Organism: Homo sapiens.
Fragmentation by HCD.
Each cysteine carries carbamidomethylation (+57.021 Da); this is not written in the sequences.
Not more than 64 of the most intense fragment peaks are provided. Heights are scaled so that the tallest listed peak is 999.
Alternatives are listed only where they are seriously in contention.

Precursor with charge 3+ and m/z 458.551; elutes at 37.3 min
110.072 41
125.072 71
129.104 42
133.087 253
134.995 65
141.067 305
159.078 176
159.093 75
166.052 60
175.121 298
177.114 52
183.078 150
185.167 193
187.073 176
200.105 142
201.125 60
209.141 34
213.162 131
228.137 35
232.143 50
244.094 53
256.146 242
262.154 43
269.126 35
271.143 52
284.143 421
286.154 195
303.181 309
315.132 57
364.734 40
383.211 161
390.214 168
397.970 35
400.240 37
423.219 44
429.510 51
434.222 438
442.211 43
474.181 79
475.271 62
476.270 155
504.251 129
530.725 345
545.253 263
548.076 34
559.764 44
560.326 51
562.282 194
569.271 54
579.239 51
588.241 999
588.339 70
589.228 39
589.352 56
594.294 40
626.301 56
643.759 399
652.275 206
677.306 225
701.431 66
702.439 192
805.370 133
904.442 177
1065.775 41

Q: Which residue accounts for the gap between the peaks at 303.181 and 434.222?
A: For a gap of 131.041, the match is methionine (M), with residue mass 131.040.

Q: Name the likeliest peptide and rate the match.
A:
1) ADPWVQDQMQR, probability 99%

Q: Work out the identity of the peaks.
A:
m/z 175.121: y1+
m/z 303.181: y2+
m/z 434.222: y3+
m/z 562.282: y4+
m/z 677.306: y5+
m/z 805.370: y6+
m/z 904.442: y7+
m/z 594.294: y9++
m/z 187.073: b2+
m/z 569.271: b5+
m/z 286.154: y2-NH3+
m/z 545.253: y4-NH3+
m/z 159.078: a2+
m/z 383.211: internal PWV
m/z 626.301: internal PWVQD
m/z 159.093: imm W

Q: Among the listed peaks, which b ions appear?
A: b2 and b5.

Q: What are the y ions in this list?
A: y1, y2, y3, y4, y5, y6, y7 and y9.

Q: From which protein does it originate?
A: NudC domain-containing protein 2 (NUDCD2, Q8WVJ2), residues 110 to 120.